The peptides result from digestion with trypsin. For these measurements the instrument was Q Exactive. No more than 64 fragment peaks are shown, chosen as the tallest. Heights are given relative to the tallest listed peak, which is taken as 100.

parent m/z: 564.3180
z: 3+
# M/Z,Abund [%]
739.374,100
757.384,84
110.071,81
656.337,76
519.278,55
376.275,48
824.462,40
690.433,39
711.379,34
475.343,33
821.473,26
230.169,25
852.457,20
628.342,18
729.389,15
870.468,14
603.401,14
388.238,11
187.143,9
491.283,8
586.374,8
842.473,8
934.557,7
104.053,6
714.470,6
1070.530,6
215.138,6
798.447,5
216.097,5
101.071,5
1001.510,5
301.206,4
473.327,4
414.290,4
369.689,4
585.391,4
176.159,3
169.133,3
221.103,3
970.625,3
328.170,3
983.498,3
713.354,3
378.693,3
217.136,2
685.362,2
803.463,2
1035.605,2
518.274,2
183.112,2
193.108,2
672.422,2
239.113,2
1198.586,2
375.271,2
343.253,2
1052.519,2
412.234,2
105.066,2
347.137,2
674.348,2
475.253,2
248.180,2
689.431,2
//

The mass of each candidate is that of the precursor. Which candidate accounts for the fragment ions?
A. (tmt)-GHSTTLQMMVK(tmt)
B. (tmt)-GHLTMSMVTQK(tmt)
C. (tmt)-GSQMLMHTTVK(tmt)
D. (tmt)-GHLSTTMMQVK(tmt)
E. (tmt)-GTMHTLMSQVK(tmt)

It's E: (tmt)-GTMHTLMSQVK(tmt). The b and y ions that match come to 2 for A, 1 for B, 2 for C, 3 for D and 13 for E.

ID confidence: secure
Peak assignments:
y1: 376.28
y2: 475.34
y3: 603.40
y4: 690.43
y5: 821.47
y6: 934.56
y7: 1035.61
b2: 388.24
b3: 519.28
b4: 656.34
b5: 757.38
b6: 870.47
b7: 1001.51
y3-H2O: 585.39
y3-NH3: 586.37
y4-H2O: 672.42
y5-H2O: 803.46
b5-H2O: 739.37
b6-H2O: 852.46
b7-H2O: 983.50
b8-H2O: 1070.53
b9-H2O: 1198.59
a3: 491.28
a4: 628.34
a5: 729.39
a6: 842.47
internal TL-CO: 187.14
internal TL: 215.14
internal SQ: 216.10
internal HT-H2O: 221.10
internal HT: 239.11
internal MSQ: 347.14
immonium Q: 101.07
immonium M: 104.05
immonium H: 110.07
cleaved tag: 230.17